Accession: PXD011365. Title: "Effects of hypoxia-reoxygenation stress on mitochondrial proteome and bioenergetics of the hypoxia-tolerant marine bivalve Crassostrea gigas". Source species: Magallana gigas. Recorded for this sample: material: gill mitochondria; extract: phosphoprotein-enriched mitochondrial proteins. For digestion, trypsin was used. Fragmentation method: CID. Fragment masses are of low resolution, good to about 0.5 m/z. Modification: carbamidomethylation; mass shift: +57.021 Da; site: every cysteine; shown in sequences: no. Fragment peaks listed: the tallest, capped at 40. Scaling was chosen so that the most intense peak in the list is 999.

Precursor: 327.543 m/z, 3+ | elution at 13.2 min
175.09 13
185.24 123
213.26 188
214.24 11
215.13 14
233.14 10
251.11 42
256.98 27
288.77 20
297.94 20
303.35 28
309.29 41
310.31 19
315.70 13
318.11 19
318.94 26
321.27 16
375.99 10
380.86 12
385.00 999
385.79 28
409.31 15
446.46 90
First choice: VIPAKPVEK (0.75)
Observed mass: 979.607 Da
Assigned peaks: 385.00 y7(2+), 256.98 y7(3+), 213.26 b2, 185.24 a2